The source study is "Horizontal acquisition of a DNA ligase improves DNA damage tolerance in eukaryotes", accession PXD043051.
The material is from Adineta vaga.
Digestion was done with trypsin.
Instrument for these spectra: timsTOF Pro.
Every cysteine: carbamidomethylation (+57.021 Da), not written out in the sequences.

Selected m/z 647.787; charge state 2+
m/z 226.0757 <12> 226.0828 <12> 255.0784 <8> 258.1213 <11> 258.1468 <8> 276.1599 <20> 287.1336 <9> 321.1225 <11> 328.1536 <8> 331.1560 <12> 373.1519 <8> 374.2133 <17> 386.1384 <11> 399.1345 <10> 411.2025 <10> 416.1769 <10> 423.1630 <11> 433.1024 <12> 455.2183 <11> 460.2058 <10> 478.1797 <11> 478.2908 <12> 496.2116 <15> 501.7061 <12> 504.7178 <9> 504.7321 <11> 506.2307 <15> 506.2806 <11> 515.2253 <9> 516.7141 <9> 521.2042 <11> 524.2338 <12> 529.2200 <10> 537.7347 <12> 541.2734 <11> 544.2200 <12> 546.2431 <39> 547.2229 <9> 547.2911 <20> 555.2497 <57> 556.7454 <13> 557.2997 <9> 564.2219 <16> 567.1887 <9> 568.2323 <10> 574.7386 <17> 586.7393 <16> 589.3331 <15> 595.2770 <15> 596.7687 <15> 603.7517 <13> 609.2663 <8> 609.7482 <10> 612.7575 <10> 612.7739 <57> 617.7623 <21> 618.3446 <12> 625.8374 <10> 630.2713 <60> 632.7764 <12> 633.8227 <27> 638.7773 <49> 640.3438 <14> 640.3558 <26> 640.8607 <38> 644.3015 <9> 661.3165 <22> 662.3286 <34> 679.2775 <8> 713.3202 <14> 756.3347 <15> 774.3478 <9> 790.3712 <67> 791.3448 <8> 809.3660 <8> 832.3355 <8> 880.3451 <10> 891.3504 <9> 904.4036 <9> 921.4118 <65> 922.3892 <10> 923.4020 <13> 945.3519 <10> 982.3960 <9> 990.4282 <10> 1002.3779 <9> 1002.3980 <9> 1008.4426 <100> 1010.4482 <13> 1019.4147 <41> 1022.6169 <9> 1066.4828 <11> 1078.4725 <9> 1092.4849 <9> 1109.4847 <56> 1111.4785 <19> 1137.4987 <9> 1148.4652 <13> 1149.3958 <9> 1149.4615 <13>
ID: ANTSMENRDEK, 99%
PTMs: none
Elemental formula: C49H83N17O22S
Intensity explained: 41%
Bonds covered: 9 of 10
Observed mass: 1293.559 Da
Ion assignments: {"y8": 1008.44, "y6": 790.37, "y7": 921.41, "y9++": 555.25, "y9": 1109.48, "p-H2O++": 638.78, "b9": 1019.41, "y9-H2O++": 546.24, "y5": 661.32, "y2": 276.16, "y4": 547.29, "b10++": 574.74, "y8-NH3++": 496.21, "b10 isotope": 1149.46, "b10": 1148.47, "y10-NH3++": 603.75, "b9-NH3++": 501.71, "y8-H2O": 990.43, "b3": 287.13, "y5-NH3": 644.30, "int. ENRD": 515.23, "b8": 904.40, "y8++": 504.72, "b9-NH3": 1002.40, "y2-H2O": 258.15}